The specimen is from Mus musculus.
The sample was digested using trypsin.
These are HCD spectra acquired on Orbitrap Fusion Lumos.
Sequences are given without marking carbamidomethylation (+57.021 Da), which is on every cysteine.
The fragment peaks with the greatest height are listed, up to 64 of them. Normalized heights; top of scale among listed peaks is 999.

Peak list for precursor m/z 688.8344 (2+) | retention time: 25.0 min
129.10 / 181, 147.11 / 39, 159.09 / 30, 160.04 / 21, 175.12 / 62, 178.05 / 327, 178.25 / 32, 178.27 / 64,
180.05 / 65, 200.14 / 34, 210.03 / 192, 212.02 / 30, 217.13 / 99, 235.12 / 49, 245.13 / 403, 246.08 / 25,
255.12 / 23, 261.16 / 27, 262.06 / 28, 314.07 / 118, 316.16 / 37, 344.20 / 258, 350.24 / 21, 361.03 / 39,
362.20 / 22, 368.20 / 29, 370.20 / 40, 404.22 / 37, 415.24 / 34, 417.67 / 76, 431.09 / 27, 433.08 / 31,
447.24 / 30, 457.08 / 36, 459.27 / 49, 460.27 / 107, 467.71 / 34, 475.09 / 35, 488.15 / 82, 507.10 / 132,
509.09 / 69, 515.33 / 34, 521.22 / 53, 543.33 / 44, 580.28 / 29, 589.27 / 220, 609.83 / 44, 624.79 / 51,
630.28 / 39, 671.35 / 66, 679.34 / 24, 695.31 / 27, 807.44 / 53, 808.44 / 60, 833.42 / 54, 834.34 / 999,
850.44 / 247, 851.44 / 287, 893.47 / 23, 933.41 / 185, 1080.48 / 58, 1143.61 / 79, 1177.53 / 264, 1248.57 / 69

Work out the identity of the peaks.
y1 at 175.12, b2 at 200.14, int APF at 316.16, int PFV at 344.20, int APFV at 415.24, y7++ at 417.67, a5 at 515.33, y4 at 521.22, b5 at 543.33, y10++ at 589.27, y11++ at 624.79, y7 at 834.34, y8 at 933.41, y9 at 1080.48, y10 at 1177.53, y11 at 1248.57

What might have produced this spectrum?
KAPFVPTDECGR
Confidence: 99%
Other contenders: nothing close

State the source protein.
Cytoplasmic 60S subunit biogenesis factor ZNF622 (Znf622, Q91VY9), residues 148 to 159 (not unique: other genes encoding it, 1).